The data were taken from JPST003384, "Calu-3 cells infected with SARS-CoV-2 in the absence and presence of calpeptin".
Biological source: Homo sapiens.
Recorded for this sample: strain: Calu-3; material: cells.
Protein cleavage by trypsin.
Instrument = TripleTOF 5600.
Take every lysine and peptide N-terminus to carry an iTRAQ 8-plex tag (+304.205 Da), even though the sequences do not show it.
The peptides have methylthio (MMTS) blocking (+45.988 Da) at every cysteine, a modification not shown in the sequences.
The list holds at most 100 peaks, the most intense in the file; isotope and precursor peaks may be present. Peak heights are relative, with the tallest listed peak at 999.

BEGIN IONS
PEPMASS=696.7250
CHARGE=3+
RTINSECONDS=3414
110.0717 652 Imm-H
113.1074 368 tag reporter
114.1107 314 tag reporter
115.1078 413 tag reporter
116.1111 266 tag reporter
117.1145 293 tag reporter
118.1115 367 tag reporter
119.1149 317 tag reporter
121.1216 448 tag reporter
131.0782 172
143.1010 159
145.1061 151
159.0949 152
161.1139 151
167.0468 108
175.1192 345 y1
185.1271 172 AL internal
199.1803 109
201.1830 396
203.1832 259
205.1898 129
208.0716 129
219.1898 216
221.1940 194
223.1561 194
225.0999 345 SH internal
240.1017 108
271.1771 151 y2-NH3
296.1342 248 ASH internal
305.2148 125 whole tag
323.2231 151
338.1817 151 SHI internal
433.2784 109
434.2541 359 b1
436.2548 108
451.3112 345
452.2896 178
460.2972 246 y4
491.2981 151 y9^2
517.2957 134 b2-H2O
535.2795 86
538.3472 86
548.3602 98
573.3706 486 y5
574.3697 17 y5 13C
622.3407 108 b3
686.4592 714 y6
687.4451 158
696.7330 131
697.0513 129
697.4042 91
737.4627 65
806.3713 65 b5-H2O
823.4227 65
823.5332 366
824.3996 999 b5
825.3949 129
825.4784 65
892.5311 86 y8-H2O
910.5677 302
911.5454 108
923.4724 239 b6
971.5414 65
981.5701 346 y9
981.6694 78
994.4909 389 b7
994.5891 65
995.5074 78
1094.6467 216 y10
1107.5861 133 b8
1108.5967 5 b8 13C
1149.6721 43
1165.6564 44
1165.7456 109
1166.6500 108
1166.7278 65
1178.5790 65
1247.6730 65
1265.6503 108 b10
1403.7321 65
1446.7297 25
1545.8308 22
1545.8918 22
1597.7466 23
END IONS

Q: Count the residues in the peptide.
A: 17 amino acid residues.

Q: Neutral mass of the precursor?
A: 2087.153 Da, found by subtracting 1.00728 from the m/z and multiplying the difference by 3.

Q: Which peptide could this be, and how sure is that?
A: ETSSDVALASHILTALR (99%)